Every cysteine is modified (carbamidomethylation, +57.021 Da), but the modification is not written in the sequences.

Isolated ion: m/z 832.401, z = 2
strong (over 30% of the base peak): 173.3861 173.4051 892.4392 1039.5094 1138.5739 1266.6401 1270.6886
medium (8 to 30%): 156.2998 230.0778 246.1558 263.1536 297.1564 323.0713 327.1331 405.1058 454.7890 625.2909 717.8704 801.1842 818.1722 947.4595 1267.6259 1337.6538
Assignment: DNPAQVFSETSLEAR
Confidence in the match: 99%
Modified residues: none; Monoisotopic mass: 1662.7849 Da; Intensity explained: 59%; Cleavages seen: 7 of 14; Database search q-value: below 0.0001; Source protein: Molybdate ABC transporter periplasmic substrate-binding protein (FEAC_29540, A0A0D8FQA8); Residues: 180-194; Measured neutral mass: 1662.787 Da; Peptide ends: one end was not made by the enzyme
Peak annotations: {"y2": 246.16, "y8": 892.44, "y9": 1039.51, "y10": 1138.57, "y11": 1266.64, "y12": 1337.65, "y13²⁺": 717.87, "b2": 230.08, "b3": 327.13, "b6": 625.29, "int PAQ": 297.16}

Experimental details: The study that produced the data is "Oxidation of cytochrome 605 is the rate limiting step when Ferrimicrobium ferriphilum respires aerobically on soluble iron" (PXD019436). Derived from Ferrimicrobium acidiphilum DSM 19497. Sample conditions: run type: fraction series; strain: DSM 19497; material: cells; fraction: basic reverse phase fraction 06. Protease used: trypsin. Peptides were fragmented with HCD and the spectra were recorded on Orbitrap Fusion.